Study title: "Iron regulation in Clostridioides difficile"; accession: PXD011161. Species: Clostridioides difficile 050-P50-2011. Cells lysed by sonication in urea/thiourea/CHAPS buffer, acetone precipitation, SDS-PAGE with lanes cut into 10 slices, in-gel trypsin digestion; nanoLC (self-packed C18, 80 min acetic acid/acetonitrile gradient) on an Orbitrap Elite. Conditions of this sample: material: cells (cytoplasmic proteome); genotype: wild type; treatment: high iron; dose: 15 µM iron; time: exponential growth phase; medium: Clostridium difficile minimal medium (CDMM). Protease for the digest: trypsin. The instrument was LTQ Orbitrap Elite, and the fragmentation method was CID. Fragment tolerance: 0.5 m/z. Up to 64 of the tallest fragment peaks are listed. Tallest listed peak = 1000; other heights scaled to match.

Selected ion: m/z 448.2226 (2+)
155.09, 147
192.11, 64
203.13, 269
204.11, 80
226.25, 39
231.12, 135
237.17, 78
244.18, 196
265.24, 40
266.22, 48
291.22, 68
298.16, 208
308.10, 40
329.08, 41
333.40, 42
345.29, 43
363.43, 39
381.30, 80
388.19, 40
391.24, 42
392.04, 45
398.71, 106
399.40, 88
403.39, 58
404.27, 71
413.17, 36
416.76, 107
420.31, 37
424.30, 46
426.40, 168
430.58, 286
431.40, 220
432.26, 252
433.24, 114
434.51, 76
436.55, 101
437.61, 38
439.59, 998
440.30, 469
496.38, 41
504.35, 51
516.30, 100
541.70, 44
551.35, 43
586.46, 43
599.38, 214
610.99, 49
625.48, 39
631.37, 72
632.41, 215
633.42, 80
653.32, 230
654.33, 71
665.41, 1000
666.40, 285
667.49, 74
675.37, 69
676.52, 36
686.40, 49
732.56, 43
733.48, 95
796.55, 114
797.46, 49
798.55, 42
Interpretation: VMNM[+15.9949]LSGK
Assignment confidence: near certain, 99%
Formula: C36H66N10O12S2
Monoisotopic mass: 894.4303 Da
Precursor mass error: +0.4 ppm
Observed mass: 894.431 Da
Order taken from the database: S6-K8
Peak labels:
  203.13 a2
  231.12 b2
  291.22 y3
  345.29 b3
  398.71 y7²⁺
  404.27 y4
  439.59 parent-H2O²⁺
  551.35 y5
  665.41 y6
  666.40 y6 M+1
  675.37 b6-NH3
  676.52 b6-NH3 M+1
  796.55 y7
  797.46 y7 M+1